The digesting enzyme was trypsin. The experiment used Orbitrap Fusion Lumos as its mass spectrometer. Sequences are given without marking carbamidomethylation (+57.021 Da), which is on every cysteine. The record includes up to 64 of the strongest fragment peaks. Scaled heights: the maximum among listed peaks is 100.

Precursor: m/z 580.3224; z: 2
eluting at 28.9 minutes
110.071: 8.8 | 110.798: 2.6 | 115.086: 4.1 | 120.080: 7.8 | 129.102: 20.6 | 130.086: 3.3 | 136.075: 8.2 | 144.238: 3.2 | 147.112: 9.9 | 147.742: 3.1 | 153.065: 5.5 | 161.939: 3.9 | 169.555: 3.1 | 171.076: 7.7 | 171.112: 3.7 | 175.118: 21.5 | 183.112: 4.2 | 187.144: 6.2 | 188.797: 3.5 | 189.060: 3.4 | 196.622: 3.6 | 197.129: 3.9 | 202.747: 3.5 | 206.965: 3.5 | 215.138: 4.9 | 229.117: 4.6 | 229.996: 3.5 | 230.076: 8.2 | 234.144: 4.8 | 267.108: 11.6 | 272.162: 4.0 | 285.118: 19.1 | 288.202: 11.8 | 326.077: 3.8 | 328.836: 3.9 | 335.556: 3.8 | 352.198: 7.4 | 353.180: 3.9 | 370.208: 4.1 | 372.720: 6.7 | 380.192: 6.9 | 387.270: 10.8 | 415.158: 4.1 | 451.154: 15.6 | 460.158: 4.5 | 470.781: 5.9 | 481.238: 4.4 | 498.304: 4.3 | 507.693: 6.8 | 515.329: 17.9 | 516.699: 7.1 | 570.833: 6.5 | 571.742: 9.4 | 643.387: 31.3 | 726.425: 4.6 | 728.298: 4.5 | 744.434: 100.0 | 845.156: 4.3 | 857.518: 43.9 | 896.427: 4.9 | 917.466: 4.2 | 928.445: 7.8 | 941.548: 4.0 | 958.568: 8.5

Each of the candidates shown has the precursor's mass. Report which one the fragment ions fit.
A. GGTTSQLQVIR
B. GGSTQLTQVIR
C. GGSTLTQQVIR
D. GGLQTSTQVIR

Answer: C
Ion types: b and y; matched: 4 for A, 6 for B, 9 for C and 4 for D.

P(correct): 99%
Peak labels: 744.434 y6+ | 857.518 y7+ | 643.387 y5+ | 175.118 y1+ | 285.118 b4-H2O+ | 515.329 y4+ | 288.202 y2+ | 387.270 y3+ | 958.568 y8+ | 372.720 y6++ | 187.144 int TL-CO | 470.781 y8-H2O++ | 215.138 int TL | 726.425 y6-H2O+ | 498.304 y4-NH3+ | 197.129 int TL-H2O